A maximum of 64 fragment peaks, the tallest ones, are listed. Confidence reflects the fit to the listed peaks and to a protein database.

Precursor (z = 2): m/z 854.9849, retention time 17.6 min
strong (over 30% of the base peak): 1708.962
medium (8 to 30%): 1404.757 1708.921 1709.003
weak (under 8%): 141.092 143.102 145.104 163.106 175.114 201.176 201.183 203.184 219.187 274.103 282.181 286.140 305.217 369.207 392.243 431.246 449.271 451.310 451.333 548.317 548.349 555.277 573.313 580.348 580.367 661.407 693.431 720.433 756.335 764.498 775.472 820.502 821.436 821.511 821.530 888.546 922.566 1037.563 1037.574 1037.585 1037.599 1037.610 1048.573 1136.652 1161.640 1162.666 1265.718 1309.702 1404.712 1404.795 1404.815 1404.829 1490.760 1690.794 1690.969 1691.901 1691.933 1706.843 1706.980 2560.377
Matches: {"(itraq8)-GSVINISSTSGLNR": "90%"}
Mods: an iTRAQ 8-plex tag on the N-terminus
Formula: C64[13C]7H125N22[15N]O25
Theoretical neutral mass: 1707.9422 Da
Error: +7.6 ppm
Intensity explained: 41%
Cleavages seen: 5 of 13
Neutral mass: 1707.955 Da
Order not shown by the fragments: G1-S2, S7-R14
Fragment ions:
305.217 → intact tag
449.271 → b2
548.349 → b3
661.407 → b4
775.472 → b5
821.436 → y8
888.546 → b6
1161.640 → y11
1708.962 → parent

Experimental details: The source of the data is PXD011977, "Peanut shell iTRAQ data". In terms of species, the sample is from Arachis hypogaea. Sample conditions: run type: fraction series; material: shell; extract: high-pH reversed-phase peptide fraction; itraq channels: mixed treatment conditions. Proteolytic enzyme: trypsin. For these measurements the instrument was TripleTOF 5600.